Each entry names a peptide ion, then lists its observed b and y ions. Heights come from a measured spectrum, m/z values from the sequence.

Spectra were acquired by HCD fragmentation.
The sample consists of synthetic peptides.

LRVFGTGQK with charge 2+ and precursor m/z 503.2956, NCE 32
147.113|869[y1] 270.192|240[b2] 275.171|80[y2] 332.193|180[y3] 337.703|30[b6^2]
366.214|70[b7^2] 369.261|110[b3] 430.243|20[b8^2] 433.241|60[y4] 446.754|50[y8^2]
490.262|140[y5] 516.329|270[b4] 573.351|240[b5] 637.330|120[y6] 674.398|440[b6]
731.420|949[b7] 736.399|250[y7] 859.478|999[b8] 892.500|20[y8]

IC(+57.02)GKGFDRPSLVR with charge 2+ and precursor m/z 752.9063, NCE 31
175.119|999[y1] 274.122|244[b2] 274.187|49[y2] 331.143|73[b3] 364.232|292[y6^2]
459.238|49[b4] 474.303|49[y4] 516.260|73[b5] 523.791|146[y9^2] 559.774|73[b10^2]
571.356|609[y5] 587.838|97[y10^2] 616.349|317[y11^2] 663.328|73[b6] 665.850|122[b12^2]
696.364|195[y12^2] 727.457|926[y6] 778.355|828[b7] 934.456|244[b8] 1046.574|49[y9]
1330.694|512[b12]

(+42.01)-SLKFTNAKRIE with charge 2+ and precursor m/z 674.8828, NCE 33
148.060|10[y1] 261.145|20[y2] 365.714|10[y6^2] 371.229|60[b3] 416.238|40[y7^2]
417.246|130[y3] 489.772|90[y8^2] 518.297|180[b4] 544.814|130[b9^2] 545.341|140[y4]
553.819|360[y9^2] 601.356|80[b10^2] 610.362|140[y10^2] 616.378|130[y5] 619.345|30[b5]
730.421|230[y6] 831.468|699[y7] 978.537|999[y8] 1106.632|150[y9]